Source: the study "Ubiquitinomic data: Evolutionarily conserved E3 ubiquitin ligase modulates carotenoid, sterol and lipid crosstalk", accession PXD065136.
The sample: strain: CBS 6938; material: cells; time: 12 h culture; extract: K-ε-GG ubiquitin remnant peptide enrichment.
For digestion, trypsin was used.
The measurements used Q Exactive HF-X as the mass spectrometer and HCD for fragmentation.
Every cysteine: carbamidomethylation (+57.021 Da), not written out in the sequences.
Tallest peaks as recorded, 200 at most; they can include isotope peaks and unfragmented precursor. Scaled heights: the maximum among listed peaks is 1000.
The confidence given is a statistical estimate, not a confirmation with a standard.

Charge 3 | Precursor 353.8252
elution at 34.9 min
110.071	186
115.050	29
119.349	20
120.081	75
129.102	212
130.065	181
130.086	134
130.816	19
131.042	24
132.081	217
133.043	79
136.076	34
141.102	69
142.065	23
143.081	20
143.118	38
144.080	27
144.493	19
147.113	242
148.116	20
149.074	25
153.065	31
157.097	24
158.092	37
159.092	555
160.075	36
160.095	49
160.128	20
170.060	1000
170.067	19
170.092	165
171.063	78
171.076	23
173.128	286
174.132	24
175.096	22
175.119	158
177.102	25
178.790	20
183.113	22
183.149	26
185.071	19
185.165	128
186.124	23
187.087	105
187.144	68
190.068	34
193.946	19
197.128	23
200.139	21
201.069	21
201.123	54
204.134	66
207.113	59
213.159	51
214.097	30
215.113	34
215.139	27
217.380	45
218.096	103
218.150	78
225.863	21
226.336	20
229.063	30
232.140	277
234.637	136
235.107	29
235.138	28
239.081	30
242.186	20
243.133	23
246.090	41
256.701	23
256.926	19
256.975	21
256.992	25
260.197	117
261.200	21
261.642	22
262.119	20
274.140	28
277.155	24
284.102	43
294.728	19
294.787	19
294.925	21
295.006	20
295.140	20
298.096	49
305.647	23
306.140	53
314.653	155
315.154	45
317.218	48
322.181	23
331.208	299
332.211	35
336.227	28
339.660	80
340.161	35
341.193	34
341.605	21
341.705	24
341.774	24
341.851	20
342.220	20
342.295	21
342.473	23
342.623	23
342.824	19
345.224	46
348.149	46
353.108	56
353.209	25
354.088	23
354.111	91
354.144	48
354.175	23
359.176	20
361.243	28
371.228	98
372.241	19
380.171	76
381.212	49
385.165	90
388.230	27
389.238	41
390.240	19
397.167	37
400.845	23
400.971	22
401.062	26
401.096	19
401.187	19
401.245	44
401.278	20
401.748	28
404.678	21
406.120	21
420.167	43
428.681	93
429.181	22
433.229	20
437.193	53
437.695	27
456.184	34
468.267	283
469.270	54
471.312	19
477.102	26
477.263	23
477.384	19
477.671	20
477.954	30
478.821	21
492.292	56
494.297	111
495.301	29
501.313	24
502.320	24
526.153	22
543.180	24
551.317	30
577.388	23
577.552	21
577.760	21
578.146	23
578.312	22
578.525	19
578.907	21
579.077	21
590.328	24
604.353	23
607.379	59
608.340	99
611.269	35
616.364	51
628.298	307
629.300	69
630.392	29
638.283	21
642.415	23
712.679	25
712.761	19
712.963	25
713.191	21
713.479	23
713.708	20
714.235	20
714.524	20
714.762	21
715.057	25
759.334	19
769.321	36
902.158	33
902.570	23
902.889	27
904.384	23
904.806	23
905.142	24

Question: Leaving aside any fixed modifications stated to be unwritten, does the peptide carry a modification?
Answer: The answer is no.

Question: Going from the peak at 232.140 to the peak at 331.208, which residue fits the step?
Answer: gap=99.068; residue=valine (V); residue mass=99.068

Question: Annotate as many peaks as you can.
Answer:
m/z 175.119: y_1 +R
m/z 232.140: y_2 +G
m/z 331.208: y_3 +V
m/z 468.267: y_4 +H
m/z 234.637: y_4^2
m/z 628.298: y_5 +C
m/z 314.653: y_5^2
m/z 759.334: y_6 +M
m/z 380.171: y_6^2
m/z 437.193: y_7^2 +N
m/z 158.092: y_1-NH3
m/z 215.113: y_2-NH3
m/z 611.269: y_5-NH3
m/z 306.140: y_5-NH3^2
m/z 428.681: y_7-NH3^2
m/z 284.102: b_2-NH3
m/z 348.149: p-NH3^3
m/z 397.167: int(CHV)
m/z 406.120: int(NMC)
m/z 543.180: int(NMCH)
m/z 110.071: Imm-H
m/z 133.043: Imm-C(cam)
m/z 159.092: Imm-W
m/z 160.095: Imm-W M+1
m/z 235.138: y_4^2 M+1
m/z 315.154: y_5^2 M+1
m/z 332.211: y_3 M+1
m/z 429.181: y_7-NH3^2 M+1
m/z 437.695: y_7^2 M+1
m/z 469.270: y_4 M+1
m/z 629.300: y_5 M+1

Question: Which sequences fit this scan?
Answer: {"WNMCHVGR": "almost certain"}

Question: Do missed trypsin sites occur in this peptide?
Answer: Zero missed sites.

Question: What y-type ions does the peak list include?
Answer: y1, y2, y3, y4, y5, y6 and y7.

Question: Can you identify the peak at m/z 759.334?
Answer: At m/z 759.334: y_6, corresponding to the last 6 residues (MCHVGR), charge 1+.